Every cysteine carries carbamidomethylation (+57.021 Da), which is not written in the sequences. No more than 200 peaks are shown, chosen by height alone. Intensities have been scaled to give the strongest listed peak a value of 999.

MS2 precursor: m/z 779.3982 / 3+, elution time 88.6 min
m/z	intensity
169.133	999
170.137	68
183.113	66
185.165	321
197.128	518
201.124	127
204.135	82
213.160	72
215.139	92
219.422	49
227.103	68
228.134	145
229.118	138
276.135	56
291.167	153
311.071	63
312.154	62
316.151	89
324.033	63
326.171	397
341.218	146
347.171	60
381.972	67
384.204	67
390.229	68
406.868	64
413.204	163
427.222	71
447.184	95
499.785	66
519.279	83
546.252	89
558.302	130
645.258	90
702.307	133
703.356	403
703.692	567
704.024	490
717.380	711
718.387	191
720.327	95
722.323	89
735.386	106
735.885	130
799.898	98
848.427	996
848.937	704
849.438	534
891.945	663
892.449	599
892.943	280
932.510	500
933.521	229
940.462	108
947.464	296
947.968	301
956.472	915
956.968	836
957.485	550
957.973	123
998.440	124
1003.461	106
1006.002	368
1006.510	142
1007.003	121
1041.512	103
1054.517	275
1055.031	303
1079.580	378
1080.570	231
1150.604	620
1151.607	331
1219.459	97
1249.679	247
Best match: LDPVESPEGYVAFSKPTEVSGK - confident, 99%
Molecular formula: C105H162N24O36
Calculated monoisotopic mass: 2335.1584 Da
Bonds covered: 16 of 21
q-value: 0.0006
Order not shown by the fragments: L1-D2, G9-Y10, S14-K15, P16-T17, G21-K22
Peaks accounted for:
204.135 y2 +GK
291.167 y3 +S
390.229 y4 +V
519.279 y5 +E
717.380 y7 +PT
932.510 y9 +SK
1079.580 y10 +F
1150.604 y11 +A
1249.679 y12 +V
735.386 y14++ +GY
799.898 y15++ +E
848.427 y16++ +P
891.945 y17++ +S
956.472 y18++ +E
1006.002 y19++ +V
1054.517 y20++ +P
703.356 y20+++
229.118 b2 +LD
326.171 b3 +P
947.464 y18-H2O++
201.124 a2
169.133 PV-CO internal
197.128 PV internal
227.103 PE internal
312.154 DPV internal
316.151 VES internal
413.204 PVES internal
427.222 PTEV internal
447.184 PEGY internal
546.252 PEGYV internal
170.137 PV-CO internal 13C
703.692 y20+++ 13C
704.024 y20+++ 13C2
718.387 y7 13C
735.885 y14++ 13C
892.449 y17++ 13C
892.943 y17++ 13C2
933.521 y9 13C
947.968 y18-H2O++ 13C
956.968 y18++ 13C
1006.510 y19++ 13C
1007.003 y19++ 13C2
1151.607 y11 13C

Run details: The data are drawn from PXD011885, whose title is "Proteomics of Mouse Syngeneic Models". Sampled organism(s): Mus musculus. Sample details: strain: LLCsr; tumor type: lung cancer; extract: membrane-enriched fraction. Peptides were produced with trypsin as the protease. Spectra were recorded on Q Exactive using HCD fragmentation.